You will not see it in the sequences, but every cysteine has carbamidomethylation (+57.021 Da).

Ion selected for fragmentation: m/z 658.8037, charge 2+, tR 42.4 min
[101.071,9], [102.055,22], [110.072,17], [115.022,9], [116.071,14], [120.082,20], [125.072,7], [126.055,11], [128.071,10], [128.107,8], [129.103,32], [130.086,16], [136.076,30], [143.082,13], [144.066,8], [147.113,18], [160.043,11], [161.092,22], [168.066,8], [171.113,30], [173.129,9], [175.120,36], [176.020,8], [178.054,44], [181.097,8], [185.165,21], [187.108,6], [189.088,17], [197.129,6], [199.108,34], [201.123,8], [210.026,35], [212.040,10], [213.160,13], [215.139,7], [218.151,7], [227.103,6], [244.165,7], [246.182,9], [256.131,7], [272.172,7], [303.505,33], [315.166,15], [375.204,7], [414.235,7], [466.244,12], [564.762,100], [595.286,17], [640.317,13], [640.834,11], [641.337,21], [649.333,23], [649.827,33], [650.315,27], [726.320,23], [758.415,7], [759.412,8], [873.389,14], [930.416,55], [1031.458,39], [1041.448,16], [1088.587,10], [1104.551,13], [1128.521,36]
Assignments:
- 175.120: y1
- 466.244: y3
- 595.286: y4
- 726.320: y5
- 873.389: y6
- 930.416: y7
- 1031.458: y8
- 1128.521: y9
- 564.762: y9^2+
- 189.088: b2
- 161.092: a2
- 256.131: internal PTG
- 101.071: imm Q
- 102.055: imm E
- 120.082: imm F
- 136.076: imm Y
Top candidate: STPTGFMEYQR
Estimated confidence: confident, 99%
Molecular formula: C57H85N15O19S; Calculated mass: 1315.5867 Da; Matched intensity: 40%; Backbone bonds with an ion: 8 of 10; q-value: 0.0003; Source protein: Glutamate synthase subunit beta (KB449_12025, A0ABT6THD1); Residues whose order the peaks leave open: S1-T2, Y9-Q10

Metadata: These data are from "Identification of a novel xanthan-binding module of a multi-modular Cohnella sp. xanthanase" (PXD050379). The biological material was derived from Cohnella sp. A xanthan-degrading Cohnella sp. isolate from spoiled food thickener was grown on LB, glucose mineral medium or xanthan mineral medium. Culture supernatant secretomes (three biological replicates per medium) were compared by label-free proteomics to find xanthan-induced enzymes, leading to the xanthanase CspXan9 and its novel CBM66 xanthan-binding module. Sample conditions: strain: 56 VKM B-36720; genome: JAZDQE000000000; material: culture supernatant (secretome); extract: in-gel tryptic digest. The proteins had been digested by trypsin. Measured on Q Exactive HF (HCD).